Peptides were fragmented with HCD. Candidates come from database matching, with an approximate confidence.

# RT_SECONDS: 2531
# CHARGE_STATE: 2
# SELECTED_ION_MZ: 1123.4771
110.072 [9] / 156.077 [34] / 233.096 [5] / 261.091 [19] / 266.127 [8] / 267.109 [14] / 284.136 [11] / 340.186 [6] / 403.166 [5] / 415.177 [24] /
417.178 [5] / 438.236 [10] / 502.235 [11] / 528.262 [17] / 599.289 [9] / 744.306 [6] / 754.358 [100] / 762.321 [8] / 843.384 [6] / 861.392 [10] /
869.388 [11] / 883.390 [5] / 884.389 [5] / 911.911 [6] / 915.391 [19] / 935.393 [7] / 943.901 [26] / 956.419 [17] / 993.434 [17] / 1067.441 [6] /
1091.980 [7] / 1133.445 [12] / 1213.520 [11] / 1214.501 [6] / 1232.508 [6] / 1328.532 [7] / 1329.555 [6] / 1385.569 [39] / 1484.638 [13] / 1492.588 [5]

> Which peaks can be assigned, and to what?
110.072: Imm-H | 156.077: y1 | 233.096: a2 | 261.091: b2 | 266.127: y2-H2O | 267.109: y2-NH3 | 284.136: y2 | 340.186: internal PEL | 403.166: internal GPTM(ox) | 415.177: y3 | 417.178: b4 | 502.235: internal ELMQ | 528.262: y4 | 599.289: internal PELMQ | 744.306: b7-H2O | 754.358: y6 | 762.321: b7 | 843.384: b8-H2O | 861.392: b8 | 869.388: y7 | 883.390: y16-CH4SO^2 | 915.391: y16^2 | 935.393: y17-NH3^2 | 943.901: y17^2 | 956.419: y8 | 993.434: y18^2 | 1067.441: y9-NH3 | 1213.520: y10 | 1385.569: y12 | 1484.638: y13 | 1492.588: b14

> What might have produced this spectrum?
* MEVGPTM(ox)VGDEQSDPELMQH | 99%

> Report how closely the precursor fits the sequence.
Since the calculated m/z is 1123.4741, the error works out to +2.6 ppm.